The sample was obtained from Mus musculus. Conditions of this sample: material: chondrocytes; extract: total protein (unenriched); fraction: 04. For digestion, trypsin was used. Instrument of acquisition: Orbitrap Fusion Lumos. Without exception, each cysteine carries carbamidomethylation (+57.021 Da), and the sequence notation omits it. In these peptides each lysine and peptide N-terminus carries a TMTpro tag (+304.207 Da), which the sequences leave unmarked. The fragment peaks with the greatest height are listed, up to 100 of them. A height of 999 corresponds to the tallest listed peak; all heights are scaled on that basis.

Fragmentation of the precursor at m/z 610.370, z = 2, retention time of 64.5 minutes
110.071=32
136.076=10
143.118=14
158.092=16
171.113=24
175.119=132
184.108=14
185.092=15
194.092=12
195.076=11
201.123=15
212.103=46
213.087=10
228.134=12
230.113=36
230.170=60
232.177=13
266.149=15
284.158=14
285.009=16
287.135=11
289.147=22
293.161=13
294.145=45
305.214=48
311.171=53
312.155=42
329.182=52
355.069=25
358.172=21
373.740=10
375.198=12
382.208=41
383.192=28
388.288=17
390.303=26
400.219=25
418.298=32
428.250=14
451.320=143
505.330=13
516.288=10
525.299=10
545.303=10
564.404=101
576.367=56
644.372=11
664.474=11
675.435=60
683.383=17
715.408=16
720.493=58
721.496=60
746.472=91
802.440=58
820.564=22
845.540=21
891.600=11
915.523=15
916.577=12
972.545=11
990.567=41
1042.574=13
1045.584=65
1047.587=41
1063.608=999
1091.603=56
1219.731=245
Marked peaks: 175.119 -> y1+ +R | 375.198 -> y3+ +AE | 545.303 -> y5+ +AV | 644.372 -> y6+ +V | 715.408 -> y7+ +A | 802.440 -> y8+ +S | 418.298 -> b1+ +I | 505.330 -> b2+ +S | 576.367 -> b3+ +A | 675.435 -> b4+ +V | 746.472 -> b5+ +A | 845.540 -> b6+ +V | 916.577 -> b7+ +A | 158.092 -> y1-NH3+ | 287.135 -> y2-NH3+ | 358.172 -> y3-NH3+ | 390.303 -> a1+ | 1219.731 -> precursor+ | 305.214 -> tag ion
Sequence: ISAVAVAER - confident
Modifications: only the fixed ones | Theoretical neutral mass: 1218.7257 Da | Cleavages seen: 8 of 8 | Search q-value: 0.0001 | Source protein: ATP-dependent RNA helicase A (Dhx9, O70133) | Residues: 450-458 | Observed mass: 1218.725 Da